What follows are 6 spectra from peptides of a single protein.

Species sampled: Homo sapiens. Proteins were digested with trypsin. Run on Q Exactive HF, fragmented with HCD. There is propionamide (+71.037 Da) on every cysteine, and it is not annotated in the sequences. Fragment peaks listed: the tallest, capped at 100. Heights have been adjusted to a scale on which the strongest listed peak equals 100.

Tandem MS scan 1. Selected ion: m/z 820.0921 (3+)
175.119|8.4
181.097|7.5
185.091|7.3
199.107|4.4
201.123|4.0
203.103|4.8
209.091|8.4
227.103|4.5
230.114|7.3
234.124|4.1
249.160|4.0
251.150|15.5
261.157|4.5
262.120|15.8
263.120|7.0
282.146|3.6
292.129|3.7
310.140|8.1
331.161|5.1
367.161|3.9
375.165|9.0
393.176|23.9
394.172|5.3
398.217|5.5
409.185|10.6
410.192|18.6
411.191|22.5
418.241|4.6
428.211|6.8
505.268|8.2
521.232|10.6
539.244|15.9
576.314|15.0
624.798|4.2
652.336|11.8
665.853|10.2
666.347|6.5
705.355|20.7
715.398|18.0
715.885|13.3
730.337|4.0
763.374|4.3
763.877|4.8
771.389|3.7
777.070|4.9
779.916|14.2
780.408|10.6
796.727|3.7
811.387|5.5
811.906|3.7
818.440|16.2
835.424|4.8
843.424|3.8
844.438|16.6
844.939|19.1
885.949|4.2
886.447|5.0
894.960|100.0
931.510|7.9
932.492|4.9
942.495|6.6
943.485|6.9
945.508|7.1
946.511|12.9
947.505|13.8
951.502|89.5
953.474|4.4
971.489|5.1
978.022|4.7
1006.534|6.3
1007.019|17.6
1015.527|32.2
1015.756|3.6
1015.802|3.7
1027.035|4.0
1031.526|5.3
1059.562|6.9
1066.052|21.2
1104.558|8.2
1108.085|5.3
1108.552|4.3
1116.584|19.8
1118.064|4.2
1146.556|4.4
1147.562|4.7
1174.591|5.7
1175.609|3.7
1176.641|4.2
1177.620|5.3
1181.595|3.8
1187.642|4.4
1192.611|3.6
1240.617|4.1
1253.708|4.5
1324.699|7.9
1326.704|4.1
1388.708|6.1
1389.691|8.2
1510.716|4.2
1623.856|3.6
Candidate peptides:
1) EPTTQITEEVRDQLLEASAATR (confidence 99%)
Fragment matches:
- 175.119: y1
- 185.091: int TT-H2O
- 199.107: a2
- 203.103: int TT
- 209.091: b2-H2O
- 227.103: b2
- 230.114: int TQ
- 310.140: b3-H2O
- 331.161: int TTQ
- 411.191: b4-H2O
- 418.241: y4
- 505.268: y5
- 539.244: b5-H2O
- 576.314: y6
- 652.336: b6-H2O
- 665.853: y12^2+
- 705.355: y7
- 715.398: y13^2+
- 771.389: b7
- 777.070: y21^3+
- 779.916: y14^2+
- 811.906: b14-H2O^2+
- 818.440: y8
- 835.424: y15-H2O^2+
- 844.438: y15^2+
- 844.939: y15^2+ M+1
- 885.949: y16-H2O^2+
- 886.447: y16-NH3^2+
- 894.960: y16^2+
- 931.510: y9
- 942.495: y17-H2O^2+
- 951.502: y17^2+
- 1006.534: y18-H2O^2+
- 1007.019: y18-NH3^2+
- 1015.527: y18^2+
- 1059.562: y10
- 1066.052: y19^2+
- 1108.085: y20-NH3^2+
- 1116.584: y20^2+
- 1174.591: y11
- 1510.716: b13-NH3

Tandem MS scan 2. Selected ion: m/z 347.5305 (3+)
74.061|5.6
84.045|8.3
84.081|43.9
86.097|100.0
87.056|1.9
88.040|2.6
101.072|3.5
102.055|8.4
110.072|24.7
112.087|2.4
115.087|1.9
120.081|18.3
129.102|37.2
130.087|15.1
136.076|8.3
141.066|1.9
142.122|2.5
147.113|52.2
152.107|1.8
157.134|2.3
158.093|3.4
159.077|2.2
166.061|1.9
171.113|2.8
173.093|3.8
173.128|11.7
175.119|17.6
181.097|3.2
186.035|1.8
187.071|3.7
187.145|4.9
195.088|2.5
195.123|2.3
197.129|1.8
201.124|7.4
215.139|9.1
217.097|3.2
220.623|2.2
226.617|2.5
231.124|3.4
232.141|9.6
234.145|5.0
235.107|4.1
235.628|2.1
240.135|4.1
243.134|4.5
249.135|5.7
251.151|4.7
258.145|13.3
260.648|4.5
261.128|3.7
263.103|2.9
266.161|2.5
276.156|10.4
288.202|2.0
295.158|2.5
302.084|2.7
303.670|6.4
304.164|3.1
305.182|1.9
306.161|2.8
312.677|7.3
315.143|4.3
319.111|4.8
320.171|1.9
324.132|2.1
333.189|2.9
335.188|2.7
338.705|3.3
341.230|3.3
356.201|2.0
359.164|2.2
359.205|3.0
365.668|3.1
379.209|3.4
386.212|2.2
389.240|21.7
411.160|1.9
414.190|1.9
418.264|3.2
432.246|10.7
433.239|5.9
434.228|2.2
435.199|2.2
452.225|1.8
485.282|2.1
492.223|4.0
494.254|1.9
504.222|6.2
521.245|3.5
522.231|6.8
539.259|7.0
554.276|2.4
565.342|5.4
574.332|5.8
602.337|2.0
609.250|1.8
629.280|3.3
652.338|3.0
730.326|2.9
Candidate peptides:
1) KHADSILEK (confidence 99%)
Fragment matches:
- 74.061: y1^2+
- 84.045: imm E-H2O
- 84.081: imm K-NH3
- 86.097: imm L/I
- 88.040: imm D
- 102.055: imm E
- 110.072: imm H
- 129.102: y1-H2O
- 130.087: y1-NH3
- 147.113: y1
- 159.077: int AD-CO
- 173.128: int SI-CO
- 187.071: int AD
- 195.123: y3^2+
- 201.124: int SI
- 215.139: int LE-CO
- 226.617: b4^2+
- 243.134: int LE
- 249.135: b2-NH3
- 258.145: y2-H2O
- 261.128: b5-H2O^2+
- 266.161: b2
- 276.156: y2
- 320.171: b3-NH3
- 324.132: int HAD
- 379.209: y7-H2O^2+
- 389.240: y3
- 411.160: int HADS
- 435.199: b4-NH3
- 452.225: b4
- 521.245: b5-H2O
- 522.231: b5-NH3
- 539.259: b5
- 652.338: b6

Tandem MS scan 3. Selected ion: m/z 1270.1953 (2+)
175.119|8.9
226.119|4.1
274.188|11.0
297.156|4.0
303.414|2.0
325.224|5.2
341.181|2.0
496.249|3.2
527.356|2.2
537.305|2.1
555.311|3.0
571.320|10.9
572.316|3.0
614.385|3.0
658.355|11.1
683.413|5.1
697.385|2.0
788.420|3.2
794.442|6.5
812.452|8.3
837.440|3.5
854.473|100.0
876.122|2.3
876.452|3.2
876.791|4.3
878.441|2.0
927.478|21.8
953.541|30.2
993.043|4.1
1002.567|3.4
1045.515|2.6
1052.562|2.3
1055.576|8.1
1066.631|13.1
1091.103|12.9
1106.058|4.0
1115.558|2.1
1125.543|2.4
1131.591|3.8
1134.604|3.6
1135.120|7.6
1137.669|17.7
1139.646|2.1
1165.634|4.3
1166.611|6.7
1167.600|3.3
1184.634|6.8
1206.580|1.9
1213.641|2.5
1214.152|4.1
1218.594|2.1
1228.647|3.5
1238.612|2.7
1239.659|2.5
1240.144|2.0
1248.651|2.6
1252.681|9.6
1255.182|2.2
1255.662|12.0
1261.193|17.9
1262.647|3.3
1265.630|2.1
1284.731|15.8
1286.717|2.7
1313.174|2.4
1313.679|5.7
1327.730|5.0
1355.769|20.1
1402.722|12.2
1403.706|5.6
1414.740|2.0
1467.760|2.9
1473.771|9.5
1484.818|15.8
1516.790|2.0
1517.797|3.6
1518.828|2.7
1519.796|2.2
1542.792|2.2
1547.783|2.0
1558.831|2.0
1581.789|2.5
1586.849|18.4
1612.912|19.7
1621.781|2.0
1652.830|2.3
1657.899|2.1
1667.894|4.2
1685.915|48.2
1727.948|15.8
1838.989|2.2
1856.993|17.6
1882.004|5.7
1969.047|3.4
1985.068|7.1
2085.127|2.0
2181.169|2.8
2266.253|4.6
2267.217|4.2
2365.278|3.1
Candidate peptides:
1) IGTSPVKEDKEAFAIVPVSPAEVR (confidence 99%)
Fragment matches:
- 175.119: y1
- 274.188: y2
- 325.224: int PVK
- 341.181: b4-H2O
- 537.305: b6-H2O
- 555.311: b6
- 571.320: y5
- 658.355: y6
- 683.413: b7
- 697.385: int PVKEDK
- 794.442: b8-H2O
- 812.452: b8
- 837.440: y8-NH3
- 854.473: y8
- 927.478: b9
- 953.541: y9
- 993.043: y18^2+
- 1055.576: b10
- 1066.631: y10
- 1091.103: y20^2+
- 1134.604: y21^2+
- 1137.669: y11
- 1166.611: b11-H2O
- 1167.600: b11-NH3
- 1184.634: b11
- 1213.641: y23^2+
- 1214.152: y23^2+ M+1
- 1238.612: b12-NH3
- 1255.662: b12
- 1261.193: prec-H2O^2+
- 1284.731: y12
- 1355.769: y13
- 1402.722: b13
- 1473.771: b14
- 1484.818: y14
- 1586.849: b15
- 1612.912: y15
- 1667.894: b16-H2O
- 1685.915: b16
- 1727.948: y16
- 1838.989: y17-H2O
- 1856.993: y17
- 1882.004: b18
- 1969.047: b19
- 1985.068: y18
- 2181.169: y20
- 2365.278: b23

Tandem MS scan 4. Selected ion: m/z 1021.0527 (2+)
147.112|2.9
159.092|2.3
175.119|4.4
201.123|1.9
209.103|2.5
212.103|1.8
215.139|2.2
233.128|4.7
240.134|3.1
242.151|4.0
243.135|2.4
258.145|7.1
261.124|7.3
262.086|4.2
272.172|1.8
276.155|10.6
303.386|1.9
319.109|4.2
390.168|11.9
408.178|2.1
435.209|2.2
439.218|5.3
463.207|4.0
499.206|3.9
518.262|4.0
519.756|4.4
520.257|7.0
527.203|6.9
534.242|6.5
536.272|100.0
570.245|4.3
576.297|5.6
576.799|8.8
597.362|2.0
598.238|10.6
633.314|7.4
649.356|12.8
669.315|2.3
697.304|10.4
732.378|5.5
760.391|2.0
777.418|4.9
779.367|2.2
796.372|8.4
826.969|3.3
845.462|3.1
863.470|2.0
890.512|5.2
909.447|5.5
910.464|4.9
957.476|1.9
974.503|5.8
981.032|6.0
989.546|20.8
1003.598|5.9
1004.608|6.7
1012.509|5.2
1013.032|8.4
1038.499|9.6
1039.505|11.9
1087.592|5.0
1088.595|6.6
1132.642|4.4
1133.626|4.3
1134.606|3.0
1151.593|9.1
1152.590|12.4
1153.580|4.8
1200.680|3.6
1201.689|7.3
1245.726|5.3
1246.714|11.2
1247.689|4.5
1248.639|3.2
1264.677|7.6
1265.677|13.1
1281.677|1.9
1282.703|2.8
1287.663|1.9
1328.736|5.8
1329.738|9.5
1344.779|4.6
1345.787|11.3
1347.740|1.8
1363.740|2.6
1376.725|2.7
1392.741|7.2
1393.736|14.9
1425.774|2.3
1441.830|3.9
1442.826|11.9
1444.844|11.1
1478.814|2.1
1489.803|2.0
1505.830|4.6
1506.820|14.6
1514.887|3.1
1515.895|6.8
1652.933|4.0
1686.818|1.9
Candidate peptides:
1) NM[Oxidation]GAHAVVLELLQIPYEK (confidence 98%)
Fragment matches:
- 147.112: y1
- 209.103: int AH
- 215.139: int LE-CO
- 233.128: int PY-CO
- 242.151: int LQ
- 243.135: int LE
- 258.145: y2-H2O
- 261.124: int PY
- 262.086: b2
- 276.155: y2
- 319.109: b3
- 390.168: int PYE
- 439.218: y3
- 463.207: b5-CH4SO
- 499.206: a5
- 518.262: y4-H2O
- 519.756: b10^2+
- 527.203: b5
- 534.242: b6-CH4SO
- 536.272: y4
- 570.245: a6
- 576.297: b11^2+
- 598.238: b6
- 633.314: b7-CH4SO
- 649.356: y5
- 669.315: a7
- 697.304: b7
- 732.378: b8-CH4SO
- 760.391: y6-NH3
- 777.418: y6
- 796.372: b8
- 845.462: b9-CH4SO
- 890.512: y7
- 909.447: b9
- 974.503: b10-CH4SO
- 1003.598: y8
- 1004.608: y8 M+1
- 1038.499: b10
- 1039.505: b10 M+1
- 1087.592: b11-CH4SO
- 1088.595: b11-CH4SO M+1
- 1132.642: y9
- 1151.593: b11
- 1152.590: b11 M+1
- 1200.680: b12-CH4SO
- 1245.726: y10
- 1264.677: b12
- 1328.736: b13-CH4SO
- 1344.779: y11
- 1392.741: b13
- 1505.830: b14
- 1514.887: y13

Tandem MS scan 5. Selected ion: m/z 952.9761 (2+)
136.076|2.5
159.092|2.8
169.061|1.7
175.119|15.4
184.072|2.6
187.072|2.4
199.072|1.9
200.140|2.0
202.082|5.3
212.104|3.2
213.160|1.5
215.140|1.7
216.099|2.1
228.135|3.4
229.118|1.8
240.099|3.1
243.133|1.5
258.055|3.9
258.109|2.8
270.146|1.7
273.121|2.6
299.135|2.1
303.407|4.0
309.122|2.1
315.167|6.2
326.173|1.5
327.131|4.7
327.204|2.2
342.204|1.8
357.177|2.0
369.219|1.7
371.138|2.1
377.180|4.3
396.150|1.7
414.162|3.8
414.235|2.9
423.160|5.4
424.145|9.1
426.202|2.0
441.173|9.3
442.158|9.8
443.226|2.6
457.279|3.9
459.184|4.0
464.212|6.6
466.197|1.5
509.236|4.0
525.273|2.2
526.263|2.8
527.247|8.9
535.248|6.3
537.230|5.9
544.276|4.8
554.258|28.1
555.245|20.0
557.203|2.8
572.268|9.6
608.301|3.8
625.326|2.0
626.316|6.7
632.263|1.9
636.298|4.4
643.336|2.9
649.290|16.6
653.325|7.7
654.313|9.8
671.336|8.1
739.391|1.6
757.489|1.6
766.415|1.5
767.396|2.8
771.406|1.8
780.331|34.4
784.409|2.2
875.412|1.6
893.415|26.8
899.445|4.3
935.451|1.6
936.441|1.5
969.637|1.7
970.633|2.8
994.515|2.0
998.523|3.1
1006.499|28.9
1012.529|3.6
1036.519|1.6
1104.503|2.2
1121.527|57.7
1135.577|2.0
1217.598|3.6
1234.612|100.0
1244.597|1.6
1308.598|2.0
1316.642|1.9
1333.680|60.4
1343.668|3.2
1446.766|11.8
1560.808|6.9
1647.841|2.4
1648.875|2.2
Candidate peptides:
1) EGASNLVIDLIMNASSDR (confidence 99%)
Fragment matches:
- 169.061: b2-H2O
- 175.119: y1
- 184.072: int SN-H2O
- 187.072: b2
- 200.140: int NL-CO
- 202.082: int SN
- 213.160: int LV
- 216.099: int GAS
- 228.135: int NL
- 229.118: int ID
- 240.099: b3-H2O
- 258.109: b3
- 273.121: y2-NH3
- 315.167: int SNL
- 327.131: b4-H2O
- 327.204: int NLV
- 342.204: int IDL
- 377.180: y3
- 414.235: int SNLV
- 441.173: b5-H2O
- 442.158: b5-NH3
- 459.184: b5
- 464.212: y4
- 535.248: y5
- 544.276: a6
- 554.258: b6-H2O
- 555.245: b6-NH3
- 572.268: b6
- 632.263: y6-NH3
- 649.290: y6
- 653.325: b7-H2O
- 654.313: b7-NH3
- 671.336: b7
- 766.415: b8-H2O
- 767.396: b8-NH3
- 780.331: y7
- 875.412: y8-H2O
- 893.415: y8
- 899.445: b9
- 994.515: b10-H2O
- 1006.499: y9
- 1012.529: b10
- 1104.503: y10-NH3
- 1121.527: y10
- 1234.612: y11
- 1316.642: y12-NH3
- 1333.680: y12
- 1446.766: y13
- 1560.808: y14
- 1647.841: y15

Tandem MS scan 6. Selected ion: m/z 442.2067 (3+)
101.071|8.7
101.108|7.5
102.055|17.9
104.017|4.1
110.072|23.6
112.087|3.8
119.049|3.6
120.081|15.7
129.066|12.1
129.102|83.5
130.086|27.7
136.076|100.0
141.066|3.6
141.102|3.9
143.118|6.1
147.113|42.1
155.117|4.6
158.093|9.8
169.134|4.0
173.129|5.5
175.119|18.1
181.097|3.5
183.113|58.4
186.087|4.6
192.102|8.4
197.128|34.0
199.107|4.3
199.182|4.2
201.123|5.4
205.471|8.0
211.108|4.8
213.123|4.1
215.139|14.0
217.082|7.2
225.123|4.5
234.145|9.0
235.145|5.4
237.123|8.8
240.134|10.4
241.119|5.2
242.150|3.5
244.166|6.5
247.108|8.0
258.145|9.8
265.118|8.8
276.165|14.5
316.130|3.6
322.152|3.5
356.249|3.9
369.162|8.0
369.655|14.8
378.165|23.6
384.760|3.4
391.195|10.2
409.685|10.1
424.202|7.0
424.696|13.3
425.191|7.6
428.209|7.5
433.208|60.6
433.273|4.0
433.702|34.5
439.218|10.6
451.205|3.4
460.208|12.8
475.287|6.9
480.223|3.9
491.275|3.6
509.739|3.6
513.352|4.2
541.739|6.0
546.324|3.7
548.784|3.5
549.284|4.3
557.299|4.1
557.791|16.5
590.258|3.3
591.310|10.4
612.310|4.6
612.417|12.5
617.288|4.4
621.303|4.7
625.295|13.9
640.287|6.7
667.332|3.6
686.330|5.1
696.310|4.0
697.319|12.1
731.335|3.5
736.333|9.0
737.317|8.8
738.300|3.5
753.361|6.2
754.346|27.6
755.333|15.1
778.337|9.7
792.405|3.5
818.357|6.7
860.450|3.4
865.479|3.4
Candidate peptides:
1) EIYTSNHM[Oxidation]WK (confidence 99%)
Fragment matches:
- 101.108: imm K
- 102.055: a1
- 110.072: imm H
- 129.102: y1-H2O
- 130.086: y1-NH3
- 136.076: imm Y
- 147.113: y1
- 215.139: a2
- 225.123: b2-H2O
- 409.685: y6^2+
- 428.209: y7-CH4SO^2+
- 451.205: y7-H2O^2+
- 460.208: y7^2+
- 480.223: y3
- 509.739: y8-CH4SO^2+
- 541.739: y8^2+
- 617.288: y4
- 667.332: y5-CH4SO
- 731.335: y5
- 818.357: y6

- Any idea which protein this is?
  Inositol 1,4,5-trisphosphate-gated calcium channel ITPR1 (ITPR1, Q14643).